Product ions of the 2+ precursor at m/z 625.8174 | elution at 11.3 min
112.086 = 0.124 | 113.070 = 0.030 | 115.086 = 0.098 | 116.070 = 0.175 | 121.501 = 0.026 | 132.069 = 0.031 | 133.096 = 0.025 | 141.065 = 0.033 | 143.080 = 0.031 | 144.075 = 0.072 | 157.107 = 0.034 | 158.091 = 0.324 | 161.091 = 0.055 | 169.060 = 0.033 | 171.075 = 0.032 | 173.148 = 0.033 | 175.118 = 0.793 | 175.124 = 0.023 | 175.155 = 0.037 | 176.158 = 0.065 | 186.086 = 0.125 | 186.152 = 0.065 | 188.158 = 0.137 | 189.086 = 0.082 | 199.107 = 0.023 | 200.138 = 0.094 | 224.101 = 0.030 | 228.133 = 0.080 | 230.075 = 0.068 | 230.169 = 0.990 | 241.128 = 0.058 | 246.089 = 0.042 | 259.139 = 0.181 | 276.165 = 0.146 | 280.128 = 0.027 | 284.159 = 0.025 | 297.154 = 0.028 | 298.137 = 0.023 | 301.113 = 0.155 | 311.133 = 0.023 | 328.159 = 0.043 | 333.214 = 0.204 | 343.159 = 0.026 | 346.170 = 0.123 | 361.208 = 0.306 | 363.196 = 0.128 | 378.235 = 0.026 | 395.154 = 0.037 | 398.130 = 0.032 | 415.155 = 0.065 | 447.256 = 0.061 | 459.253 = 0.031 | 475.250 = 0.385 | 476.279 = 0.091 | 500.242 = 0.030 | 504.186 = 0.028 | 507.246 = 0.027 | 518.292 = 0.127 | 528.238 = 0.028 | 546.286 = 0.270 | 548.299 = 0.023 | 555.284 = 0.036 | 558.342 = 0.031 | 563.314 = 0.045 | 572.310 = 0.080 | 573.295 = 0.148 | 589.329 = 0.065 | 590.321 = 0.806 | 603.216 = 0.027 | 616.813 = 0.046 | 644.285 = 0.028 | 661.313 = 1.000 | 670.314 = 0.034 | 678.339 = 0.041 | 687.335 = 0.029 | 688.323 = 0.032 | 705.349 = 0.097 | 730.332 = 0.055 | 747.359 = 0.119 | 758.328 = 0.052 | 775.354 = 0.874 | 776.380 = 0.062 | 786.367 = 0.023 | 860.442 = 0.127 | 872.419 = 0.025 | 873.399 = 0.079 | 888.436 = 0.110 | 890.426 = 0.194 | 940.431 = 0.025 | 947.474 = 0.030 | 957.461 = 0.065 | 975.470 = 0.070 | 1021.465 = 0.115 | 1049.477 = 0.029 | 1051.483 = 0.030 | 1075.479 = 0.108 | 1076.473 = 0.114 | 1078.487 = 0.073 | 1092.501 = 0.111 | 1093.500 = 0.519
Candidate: [TMT6plex]-MNADNISTR, weak, 50%; alternatively [TMT6plex]-MNADNLSTR, weak, 50%
The sequence fits with Ile and with Leu.
Fragment matches, assuming the first: 661.313 (b4), 230.169 (intact tag), 775.354 (b5), 590.321 (y5), 175.118 (y1), 475.250 (b2), 158.091 (y1-NH3), 361.208 (b1), 546.286 (b3), 333.214 (a1), 890.426 (y8), 259.139 (y2-NH3), 301.113 (internal NAD), 573.295 (y5-NH3), 276.165 (y2), 363.196 (y3), 518.292 (a3), 860.442 (a6), 186.086 (internal NA), 112.086 (immonium R-NH3), 346.170 (y3-NH3), 747.359 (a5), 888.436 (b6), 705.349 (y6), 200.138 (internal NI-CO), 476.279 (y4), 189.086 (internal ST), 228.133 (internal NI), 572.310 (y5-H2O), 873.399 (y8-NH3), 975.470 (b7), 230.075 (internal DN), 415.155 (internal NADN), 957.461 (b7-H2O), 776.380 (y7), 447.256 (a2), 161.091 (internal ST-CO), 758.328 (b5-NH3), 616.813 (precursor-H2O^2), 157.107 (y1-H2O), 171.075 (internal ST-H2O), 688.323 (y6-NH3), 459.253 (y4-NH3), 947.474 (a7), 687.335 (y6-H2O), 644.285 (b4-NH3), 343.159 (internal DNI), 872.419 (y8-H2O)

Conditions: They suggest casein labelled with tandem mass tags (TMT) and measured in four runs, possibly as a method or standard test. The protein sample was treated with trypsin for digestion. The fragmentation method was HCD.